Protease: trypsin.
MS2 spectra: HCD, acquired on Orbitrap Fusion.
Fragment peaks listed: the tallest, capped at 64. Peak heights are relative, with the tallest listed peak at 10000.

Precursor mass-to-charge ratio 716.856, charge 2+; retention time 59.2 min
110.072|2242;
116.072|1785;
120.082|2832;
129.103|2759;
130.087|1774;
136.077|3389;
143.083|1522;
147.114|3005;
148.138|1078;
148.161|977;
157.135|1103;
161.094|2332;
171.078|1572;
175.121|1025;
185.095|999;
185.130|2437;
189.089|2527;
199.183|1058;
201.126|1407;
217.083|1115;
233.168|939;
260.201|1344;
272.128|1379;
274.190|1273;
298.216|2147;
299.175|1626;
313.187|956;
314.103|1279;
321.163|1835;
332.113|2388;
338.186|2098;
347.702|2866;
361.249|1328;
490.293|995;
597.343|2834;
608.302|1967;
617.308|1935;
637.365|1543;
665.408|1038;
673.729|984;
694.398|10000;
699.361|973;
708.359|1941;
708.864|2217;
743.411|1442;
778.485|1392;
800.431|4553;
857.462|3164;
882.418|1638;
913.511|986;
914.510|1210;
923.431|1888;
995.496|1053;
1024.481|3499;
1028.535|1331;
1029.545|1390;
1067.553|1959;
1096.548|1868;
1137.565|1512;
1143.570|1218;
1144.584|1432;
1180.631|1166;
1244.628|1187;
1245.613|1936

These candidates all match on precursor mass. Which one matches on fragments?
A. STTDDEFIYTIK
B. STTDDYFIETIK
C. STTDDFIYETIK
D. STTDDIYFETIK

Candidate D, STTDDIYFETIK. Matches (b and y ions) = 8 for A, 9 for B, 9 for C and 11 for D.

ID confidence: confident, 99%
Peak annotations:
m/z 120.082: F immonium
m/z 129.103: y1-H2O
m/z 130.087: y1-NH3
m/z 136.077: Y immonium
m/z 147.114: y1
m/z 161.094: a2
m/z 171.078: b2-H2O
m/z 189.089: b2
m/z 260.201: y2
m/z 272.128: b3-H2O
m/z 314.103: internal TDD-H2O
m/z 332.113: internal TDD
m/z 361.249: y3
m/z 490.293: y4
m/z 637.365: y5
m/z 800.431: y6
m/z 913.511: y7
m/z 1028.535: y8
m/z 1029.545: y8 isotope
m/z 1143.570: y9
m/z 1244.628: y10